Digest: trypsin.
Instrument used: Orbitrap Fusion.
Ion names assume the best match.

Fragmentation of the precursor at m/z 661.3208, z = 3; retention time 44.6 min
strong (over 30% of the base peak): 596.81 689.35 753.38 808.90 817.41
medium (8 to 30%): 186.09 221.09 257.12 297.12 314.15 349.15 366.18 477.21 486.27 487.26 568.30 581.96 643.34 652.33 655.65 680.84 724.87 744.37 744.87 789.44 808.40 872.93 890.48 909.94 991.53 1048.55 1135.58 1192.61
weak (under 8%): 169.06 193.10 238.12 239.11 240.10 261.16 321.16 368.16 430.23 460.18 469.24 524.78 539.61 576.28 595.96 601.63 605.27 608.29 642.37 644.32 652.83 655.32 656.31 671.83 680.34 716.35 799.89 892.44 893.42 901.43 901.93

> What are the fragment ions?
internal GQ at 186.09; a2 at 193.10; b2 at 221.09; internal QQ at 257.12; y2 at 261.16; internal GQQ at 314.15; a3 at 321.16; b3 at 349.15; b4-NH3 at 460.18; y5-NH3 at 469.24; b4 at 477.21; y5 at 486.27; y9-H2O++ at 487.26; y10++ at 524.78; y11++ at 568.30; y12++ at 596.81; b6 at 605.27; y6 at 642.37; p-H2O+++ at 655.32; p-NH3+++ at 655.65; y14-H2O++ at 680.34; y14-NH3++ at 680.84; y14++ at 689.35; y15-NH3++ at 716.35; y15++ at 724.87; y16-H2O++ at 744.37; y16-NH3++ at 744.87; y16++ at 753.38; y7 at 789.44; y17-H2O++ at 808.40; y17-NH3++ at 808.90; y17++ at 817.41; y18-NH3++ at 872.93; y8 at 890.48; y19-NH3++ at 901.43; y19-NH3++ M+1 at 901.93; y19++ at 909.94; y9 at 991.53; y10 at 1048.55; y11 at 1135.58; y12 at 1192.61

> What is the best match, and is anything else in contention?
{"YGQQGAGQGSGTTFRPGANK": "99%"}